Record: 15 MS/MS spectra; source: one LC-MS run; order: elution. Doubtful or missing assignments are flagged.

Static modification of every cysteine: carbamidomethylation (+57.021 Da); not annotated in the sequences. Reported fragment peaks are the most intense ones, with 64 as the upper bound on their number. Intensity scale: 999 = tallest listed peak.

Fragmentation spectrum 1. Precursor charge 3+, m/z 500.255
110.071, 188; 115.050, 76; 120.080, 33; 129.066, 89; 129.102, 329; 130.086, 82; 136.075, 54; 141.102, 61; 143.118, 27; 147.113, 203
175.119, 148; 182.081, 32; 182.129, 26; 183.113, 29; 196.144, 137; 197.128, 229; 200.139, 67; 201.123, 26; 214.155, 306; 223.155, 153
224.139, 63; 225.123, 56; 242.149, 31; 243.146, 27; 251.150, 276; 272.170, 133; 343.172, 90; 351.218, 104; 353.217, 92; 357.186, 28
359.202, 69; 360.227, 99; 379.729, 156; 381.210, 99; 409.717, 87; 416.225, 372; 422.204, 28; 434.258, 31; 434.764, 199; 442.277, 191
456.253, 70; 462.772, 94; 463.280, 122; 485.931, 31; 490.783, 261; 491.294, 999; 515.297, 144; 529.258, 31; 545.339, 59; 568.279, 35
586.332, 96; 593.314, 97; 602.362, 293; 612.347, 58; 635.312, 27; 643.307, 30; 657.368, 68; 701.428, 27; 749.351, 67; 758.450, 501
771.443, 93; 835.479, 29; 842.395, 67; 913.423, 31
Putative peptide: AK(+114.04)EAEAGAAAVGPSR (0.75); alternatively something unlisted (0.25)
Neutral mass: 1497.743 Da
Fragment ions:
y1+ 175.119
y3+ 359.202
y4+ 416.225
y5+ 515.297
y6+ 586.332
y7+ 657.368
b5+ 643.307
b8+ 842.395
b9+ 913.423

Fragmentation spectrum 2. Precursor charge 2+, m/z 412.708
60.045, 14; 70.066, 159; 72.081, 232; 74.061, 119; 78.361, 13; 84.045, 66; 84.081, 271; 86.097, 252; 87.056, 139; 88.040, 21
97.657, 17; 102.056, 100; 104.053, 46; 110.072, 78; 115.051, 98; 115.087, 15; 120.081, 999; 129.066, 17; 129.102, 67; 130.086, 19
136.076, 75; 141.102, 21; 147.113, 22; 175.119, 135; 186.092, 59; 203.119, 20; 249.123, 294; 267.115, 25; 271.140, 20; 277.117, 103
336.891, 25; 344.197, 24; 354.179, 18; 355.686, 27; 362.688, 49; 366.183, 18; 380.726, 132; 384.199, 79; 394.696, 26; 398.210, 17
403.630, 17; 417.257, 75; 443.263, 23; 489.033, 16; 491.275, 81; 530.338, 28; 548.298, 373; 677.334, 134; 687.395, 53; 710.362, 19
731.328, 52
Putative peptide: no peptide assigned
Neutral mass: 823.401 Da

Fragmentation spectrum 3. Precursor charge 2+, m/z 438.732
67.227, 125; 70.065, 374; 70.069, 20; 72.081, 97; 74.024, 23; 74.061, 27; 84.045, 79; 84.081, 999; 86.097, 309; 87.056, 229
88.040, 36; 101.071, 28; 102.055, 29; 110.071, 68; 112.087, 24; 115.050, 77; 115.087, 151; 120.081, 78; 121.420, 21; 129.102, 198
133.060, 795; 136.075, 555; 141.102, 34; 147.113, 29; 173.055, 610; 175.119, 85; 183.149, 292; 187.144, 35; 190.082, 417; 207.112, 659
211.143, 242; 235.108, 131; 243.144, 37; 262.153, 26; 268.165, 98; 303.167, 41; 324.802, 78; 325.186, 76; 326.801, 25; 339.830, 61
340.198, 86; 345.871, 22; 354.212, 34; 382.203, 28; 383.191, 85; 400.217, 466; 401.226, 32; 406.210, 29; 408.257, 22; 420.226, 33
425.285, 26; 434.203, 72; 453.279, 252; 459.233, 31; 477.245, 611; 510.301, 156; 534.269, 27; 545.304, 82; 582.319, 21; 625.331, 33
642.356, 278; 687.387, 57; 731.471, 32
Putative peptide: no peptide assigned
Neutral mass: 875.449 Da

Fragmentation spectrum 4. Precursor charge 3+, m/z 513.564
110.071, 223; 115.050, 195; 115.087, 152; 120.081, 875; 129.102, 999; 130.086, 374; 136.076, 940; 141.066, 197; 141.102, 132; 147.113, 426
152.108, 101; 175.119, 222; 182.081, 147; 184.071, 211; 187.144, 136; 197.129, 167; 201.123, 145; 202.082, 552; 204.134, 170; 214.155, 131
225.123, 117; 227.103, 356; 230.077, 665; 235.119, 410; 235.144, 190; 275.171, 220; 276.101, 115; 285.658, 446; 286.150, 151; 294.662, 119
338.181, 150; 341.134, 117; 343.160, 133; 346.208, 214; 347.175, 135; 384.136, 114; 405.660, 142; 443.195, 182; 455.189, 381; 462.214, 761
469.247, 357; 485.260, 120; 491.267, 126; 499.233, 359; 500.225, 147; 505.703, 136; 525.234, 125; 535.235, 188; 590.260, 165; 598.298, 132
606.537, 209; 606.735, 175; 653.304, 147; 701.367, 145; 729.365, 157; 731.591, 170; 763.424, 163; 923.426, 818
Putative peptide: unassigned
Neutral mass: 1537.670 Da

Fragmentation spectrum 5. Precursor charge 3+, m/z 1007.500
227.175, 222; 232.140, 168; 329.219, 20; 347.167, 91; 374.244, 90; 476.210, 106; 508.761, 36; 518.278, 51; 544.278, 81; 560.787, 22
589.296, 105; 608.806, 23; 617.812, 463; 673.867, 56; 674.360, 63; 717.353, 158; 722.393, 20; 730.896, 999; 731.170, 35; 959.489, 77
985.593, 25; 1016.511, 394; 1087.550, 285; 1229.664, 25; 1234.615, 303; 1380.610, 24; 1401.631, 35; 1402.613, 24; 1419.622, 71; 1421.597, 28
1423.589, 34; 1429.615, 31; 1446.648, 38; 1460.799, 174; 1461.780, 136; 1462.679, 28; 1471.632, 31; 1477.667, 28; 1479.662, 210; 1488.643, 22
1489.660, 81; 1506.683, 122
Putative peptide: unknown
Neutral mass: 3019.478 Da

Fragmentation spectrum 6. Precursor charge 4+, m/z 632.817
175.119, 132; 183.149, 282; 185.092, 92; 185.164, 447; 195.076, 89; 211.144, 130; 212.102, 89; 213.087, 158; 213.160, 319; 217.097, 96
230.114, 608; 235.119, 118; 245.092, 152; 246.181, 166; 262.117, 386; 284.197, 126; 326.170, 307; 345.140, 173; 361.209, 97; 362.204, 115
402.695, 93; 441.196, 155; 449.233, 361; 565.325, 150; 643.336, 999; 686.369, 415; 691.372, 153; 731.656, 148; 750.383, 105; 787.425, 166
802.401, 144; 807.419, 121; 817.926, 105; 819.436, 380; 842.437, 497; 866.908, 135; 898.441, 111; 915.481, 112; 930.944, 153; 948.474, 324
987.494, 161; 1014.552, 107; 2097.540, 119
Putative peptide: TQDPLLAGHTGLDNFEQK(+114.04)SSQK (0.90)
PTMs: a diglycine remnant of ubiquitin on K18
Share of listed intensity explained: 36%
Taxon: Mus musculus
Neutral mass: 2527.239 Da
Residues whose order the peaks leave open: T1-Q2, P4-L5, A7-G8, H9-F15, S20-K22
Fragment ions:
y3+ 362.204
y4+ 449.233
y5+ 691.372
y6+ 819.436
y7+ 948.474
y14++ 866.908
y16++ 930.944
y17++ 987.494
b2+ 230.114
b3+ 345.140
y6-NH3+ 802.401
b2-H2O+ 212.102
b2-NH3+ 213.087
b9-H2O+ 915.481
DPL internal 326.170

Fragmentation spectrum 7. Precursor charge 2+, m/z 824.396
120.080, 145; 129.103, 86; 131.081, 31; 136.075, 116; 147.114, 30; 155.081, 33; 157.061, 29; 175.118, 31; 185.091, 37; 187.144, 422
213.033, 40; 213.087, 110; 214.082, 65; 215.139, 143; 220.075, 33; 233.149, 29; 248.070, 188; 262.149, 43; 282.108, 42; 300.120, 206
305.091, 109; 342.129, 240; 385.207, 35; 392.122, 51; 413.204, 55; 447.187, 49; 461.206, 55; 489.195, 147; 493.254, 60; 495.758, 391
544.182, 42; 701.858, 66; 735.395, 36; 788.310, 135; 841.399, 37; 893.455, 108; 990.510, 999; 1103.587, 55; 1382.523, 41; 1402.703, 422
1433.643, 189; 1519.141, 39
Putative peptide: no reliable match
Neutral mass: 1646.777 Da

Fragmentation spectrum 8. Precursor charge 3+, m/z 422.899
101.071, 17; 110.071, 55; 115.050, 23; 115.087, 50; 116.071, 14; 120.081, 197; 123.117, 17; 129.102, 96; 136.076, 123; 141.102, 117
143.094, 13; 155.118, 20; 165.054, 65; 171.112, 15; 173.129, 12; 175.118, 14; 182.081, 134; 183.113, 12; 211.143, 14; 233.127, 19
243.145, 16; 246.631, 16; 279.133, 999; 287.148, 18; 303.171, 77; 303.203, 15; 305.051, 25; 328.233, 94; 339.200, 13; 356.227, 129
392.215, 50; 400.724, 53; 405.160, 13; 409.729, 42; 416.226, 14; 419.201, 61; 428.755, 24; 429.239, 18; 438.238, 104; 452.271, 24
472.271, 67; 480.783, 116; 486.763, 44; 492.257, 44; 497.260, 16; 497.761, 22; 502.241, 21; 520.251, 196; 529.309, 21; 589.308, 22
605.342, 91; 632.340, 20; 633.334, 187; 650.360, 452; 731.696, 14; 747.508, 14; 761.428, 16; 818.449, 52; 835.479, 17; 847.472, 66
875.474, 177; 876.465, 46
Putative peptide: none found
Neutral mass: 1265.675 Da

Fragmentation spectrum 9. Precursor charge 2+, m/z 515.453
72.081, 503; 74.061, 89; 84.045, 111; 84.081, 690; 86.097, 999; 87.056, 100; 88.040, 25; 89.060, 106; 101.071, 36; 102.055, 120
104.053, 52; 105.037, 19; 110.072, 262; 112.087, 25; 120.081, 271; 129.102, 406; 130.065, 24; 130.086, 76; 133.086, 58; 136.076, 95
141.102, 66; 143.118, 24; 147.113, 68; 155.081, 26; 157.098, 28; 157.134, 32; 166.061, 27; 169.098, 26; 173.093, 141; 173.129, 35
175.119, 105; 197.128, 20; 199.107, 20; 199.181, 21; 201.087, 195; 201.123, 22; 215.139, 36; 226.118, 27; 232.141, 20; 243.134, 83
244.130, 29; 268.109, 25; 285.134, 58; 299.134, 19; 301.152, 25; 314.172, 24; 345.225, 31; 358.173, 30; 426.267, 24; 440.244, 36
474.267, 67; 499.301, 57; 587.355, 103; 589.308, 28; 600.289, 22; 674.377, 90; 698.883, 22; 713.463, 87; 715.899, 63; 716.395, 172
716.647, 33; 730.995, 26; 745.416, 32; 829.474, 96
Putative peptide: no peptide assigned
Neutral mass: 1028.891 Da

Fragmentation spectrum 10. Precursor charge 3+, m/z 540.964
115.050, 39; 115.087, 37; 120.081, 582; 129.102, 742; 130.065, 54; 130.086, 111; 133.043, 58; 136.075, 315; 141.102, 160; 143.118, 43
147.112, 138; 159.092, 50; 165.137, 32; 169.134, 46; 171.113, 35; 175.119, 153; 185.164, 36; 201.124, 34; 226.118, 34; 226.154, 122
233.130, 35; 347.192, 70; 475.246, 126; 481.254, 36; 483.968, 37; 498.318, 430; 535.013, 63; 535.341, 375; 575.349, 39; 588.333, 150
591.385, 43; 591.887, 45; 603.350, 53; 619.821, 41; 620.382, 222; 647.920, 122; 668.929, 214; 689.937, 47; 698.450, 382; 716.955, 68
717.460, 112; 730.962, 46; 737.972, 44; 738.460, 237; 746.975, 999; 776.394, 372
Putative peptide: KVDFLK(+114.04)GMLQAEK (0.80); alternatively K(+114.04)VDFLKGMLQAEK (0.15)
The fragments leave the site open.
Taxon: Mus musculus
Neutral mass: 1619.870 Da
Fragment ions, taking the likeliest candidate:
y1+ 147.112
y3+ 347.192
y4+ 475.246
y5+ 588.333
y7+ 776.394
b5+ 603.350
y1-H2O+ 129.102
y1-NH3+ 130.086
a5+ 575.349
imm. F 120.081

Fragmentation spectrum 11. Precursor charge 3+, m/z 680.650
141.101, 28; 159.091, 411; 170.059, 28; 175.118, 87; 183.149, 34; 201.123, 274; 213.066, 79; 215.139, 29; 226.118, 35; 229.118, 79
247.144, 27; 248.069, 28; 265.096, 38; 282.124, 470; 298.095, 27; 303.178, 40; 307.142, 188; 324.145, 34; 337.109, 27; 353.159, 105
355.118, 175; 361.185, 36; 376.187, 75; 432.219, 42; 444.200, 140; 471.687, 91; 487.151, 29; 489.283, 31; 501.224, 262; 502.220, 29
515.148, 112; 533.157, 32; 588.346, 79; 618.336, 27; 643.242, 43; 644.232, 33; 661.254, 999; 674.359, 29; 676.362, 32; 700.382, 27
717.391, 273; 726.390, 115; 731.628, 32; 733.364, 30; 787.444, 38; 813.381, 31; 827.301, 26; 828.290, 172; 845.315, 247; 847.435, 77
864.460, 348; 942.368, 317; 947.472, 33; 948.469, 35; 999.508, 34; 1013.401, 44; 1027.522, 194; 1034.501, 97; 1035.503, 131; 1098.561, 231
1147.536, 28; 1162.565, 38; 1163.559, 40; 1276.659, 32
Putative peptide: unknown
Neutral mass: 2038.928 Da

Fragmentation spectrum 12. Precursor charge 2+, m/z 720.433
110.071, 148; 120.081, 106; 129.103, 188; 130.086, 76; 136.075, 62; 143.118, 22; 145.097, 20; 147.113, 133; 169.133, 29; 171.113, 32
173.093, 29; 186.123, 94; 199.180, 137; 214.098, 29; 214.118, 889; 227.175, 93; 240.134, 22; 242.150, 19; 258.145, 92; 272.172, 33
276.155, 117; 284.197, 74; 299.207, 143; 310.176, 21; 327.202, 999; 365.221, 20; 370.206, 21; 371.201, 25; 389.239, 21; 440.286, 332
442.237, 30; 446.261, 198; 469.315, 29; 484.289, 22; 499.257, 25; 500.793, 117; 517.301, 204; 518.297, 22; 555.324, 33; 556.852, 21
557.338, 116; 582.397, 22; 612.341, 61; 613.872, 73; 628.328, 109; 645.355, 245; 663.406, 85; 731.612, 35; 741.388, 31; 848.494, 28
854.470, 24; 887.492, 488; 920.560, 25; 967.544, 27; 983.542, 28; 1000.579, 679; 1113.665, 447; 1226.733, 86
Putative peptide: AAAIIIQRK(+114.04)WR (0.70); alternatively something unlisted (0.30)
Neutral mass: 1438.851 Da
Fragment ions:
y5+ 887.492
y6+ 1000.579
y6++ 500.793
y7+ 1113.665
y7++ 557.338
y8++ 613.872
b3+ 214.118
b4+ 327.202
b5+ 440.286
a3+ 186.123
a4+ 299.207
II-CO internal 199.180
II internal 227.175
IQ internal 242.150

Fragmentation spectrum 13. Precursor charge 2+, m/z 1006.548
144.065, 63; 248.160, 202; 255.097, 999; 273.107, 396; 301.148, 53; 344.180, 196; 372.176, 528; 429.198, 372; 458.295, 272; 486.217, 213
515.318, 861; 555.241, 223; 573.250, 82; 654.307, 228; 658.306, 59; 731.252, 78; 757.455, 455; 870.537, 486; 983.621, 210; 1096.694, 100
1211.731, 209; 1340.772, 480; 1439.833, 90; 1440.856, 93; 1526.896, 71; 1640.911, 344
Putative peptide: not identified
Neutral mass: 2011.081 Da

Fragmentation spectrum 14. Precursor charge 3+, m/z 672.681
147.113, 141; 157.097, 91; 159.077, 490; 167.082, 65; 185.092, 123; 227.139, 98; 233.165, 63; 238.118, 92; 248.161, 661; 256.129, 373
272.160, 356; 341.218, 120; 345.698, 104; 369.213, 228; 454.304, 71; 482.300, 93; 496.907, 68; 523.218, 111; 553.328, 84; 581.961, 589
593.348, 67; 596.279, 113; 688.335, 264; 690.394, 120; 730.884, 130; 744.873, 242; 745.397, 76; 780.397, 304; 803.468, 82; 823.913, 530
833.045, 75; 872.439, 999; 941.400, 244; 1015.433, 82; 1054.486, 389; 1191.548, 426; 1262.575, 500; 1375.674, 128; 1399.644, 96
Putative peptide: unidentified
Neutral mass: 2015.021 Da

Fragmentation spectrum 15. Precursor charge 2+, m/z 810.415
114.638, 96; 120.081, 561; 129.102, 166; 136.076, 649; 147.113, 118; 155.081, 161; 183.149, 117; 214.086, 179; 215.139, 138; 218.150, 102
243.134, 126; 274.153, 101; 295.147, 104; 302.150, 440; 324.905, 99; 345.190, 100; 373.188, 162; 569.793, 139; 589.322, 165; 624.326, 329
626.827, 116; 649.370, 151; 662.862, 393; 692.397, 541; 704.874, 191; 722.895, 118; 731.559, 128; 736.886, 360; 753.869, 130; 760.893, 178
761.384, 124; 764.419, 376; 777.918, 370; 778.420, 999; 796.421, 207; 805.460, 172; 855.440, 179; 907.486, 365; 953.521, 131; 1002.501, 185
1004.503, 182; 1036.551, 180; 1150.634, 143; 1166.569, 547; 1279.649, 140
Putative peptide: no reliable match
Neutral mass: 1618.815 Da

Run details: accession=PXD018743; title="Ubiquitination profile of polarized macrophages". The sample material stems from Mus musculus. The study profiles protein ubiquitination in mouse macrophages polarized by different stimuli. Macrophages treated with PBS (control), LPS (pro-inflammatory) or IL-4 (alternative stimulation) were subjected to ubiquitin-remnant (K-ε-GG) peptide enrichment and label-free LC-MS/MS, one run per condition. Sample details: material: macrophages; treatment: lipopolysaccharide; extract: K-ε-GG ubiquitin remnant peptide enrichment. Digest: trypsin. Recorded with HCD fragmentation (instrument: Q Exactive).